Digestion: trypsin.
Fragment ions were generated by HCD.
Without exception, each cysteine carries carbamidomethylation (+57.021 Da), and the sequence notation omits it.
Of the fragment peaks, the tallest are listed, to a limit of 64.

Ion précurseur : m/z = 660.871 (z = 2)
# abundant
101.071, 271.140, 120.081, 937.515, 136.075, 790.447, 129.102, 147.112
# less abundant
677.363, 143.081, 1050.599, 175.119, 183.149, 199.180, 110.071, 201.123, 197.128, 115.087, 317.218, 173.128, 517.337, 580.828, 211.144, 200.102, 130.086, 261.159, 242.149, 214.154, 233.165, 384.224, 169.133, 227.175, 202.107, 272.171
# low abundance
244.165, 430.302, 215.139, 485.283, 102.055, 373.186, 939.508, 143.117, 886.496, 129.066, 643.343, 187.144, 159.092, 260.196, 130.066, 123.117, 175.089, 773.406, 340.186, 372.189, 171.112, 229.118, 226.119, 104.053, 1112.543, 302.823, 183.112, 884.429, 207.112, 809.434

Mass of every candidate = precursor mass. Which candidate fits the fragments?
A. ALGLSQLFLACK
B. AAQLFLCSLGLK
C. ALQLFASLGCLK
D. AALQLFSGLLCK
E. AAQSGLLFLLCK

B; AAQLFLCSLGLK.

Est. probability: 0.99
Assignments:
101.071: Imm-Q
271.140: b3
120.081: Imm-F
937.515: y8
790.447: y7
129.102: y1-H2O
147.112: y1
677.363: y6
143.081: b2
1050.599: y9
201.123: int(SL)
115.087: a2
317.218: y3
173.128: int(SL-CO)
517.337: y5
580.828: y10-H2O^2+
200.102: int(AQ)
130.086: y1-NH3
261.159: int(LF)
242.149: int(QL)
214.154: int(QL-CO)
233.165: int(LF-CO)
384.224: b4
430.302: y4
143.117: int(LG-CO)
260.196: y2
171.112: int(LG)
183.112: int(SL-H2O)